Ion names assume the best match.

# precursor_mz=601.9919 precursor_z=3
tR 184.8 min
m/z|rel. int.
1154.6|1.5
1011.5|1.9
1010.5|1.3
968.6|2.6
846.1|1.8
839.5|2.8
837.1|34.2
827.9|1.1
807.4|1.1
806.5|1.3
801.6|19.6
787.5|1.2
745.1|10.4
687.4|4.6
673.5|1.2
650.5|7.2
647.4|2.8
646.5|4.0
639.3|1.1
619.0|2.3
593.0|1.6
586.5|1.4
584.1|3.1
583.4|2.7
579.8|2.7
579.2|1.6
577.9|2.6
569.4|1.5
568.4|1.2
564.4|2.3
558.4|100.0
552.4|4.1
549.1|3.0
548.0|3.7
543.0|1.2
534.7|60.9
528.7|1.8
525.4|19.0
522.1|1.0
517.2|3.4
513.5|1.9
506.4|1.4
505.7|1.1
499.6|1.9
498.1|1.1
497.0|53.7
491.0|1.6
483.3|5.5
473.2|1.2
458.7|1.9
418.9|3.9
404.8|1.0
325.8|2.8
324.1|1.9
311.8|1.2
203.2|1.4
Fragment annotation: 325.8 is b4++, 418.9 is b5++, 483.3 is b6++, 497.0 is b11+++, 534.7 is b12+++, 548.0 is b7++, 558.4 is b13+++, 577.9 is y10++, 583.4 is b8++, 619.0 is b9++, 646.5 is y11++, 650.5 is b4, 687.4 is b10++, 745.1 is b11++, 801.6 is b12++, 837.1 is b13++, 839.5 is y8, 968.6 is y9
Putative IDs:
* (+229.16)-LLGHWEEAAHDLAL (confidence 0.99)
Calculated monoisotopic mass: 1802.9518 Da; Error: +1.1 ppm; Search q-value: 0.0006; Residues the ladder does not order: L1-G3

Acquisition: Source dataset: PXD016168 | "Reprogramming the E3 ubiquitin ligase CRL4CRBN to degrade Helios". The sample originates from Homo sapiens. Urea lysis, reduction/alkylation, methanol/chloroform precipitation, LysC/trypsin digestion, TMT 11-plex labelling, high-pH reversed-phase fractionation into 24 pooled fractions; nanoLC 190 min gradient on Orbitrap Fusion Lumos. Recorded for this sample: run type: fraction series; strain: Jurkat; material: cells; health: T-cell acute lymphoblastic leukemia cell line; time: 4 hours; tmt channels: vehicle (DMSO) x3, ALV1 1 µM, ALV2 1 µM; fraction: 20. Proteolytic enzyme: trypsin. Spectra from Orbitrap Fusion Lumos, fragmentation method CID. Expect fragment mass errors of up to 0.5 m/z.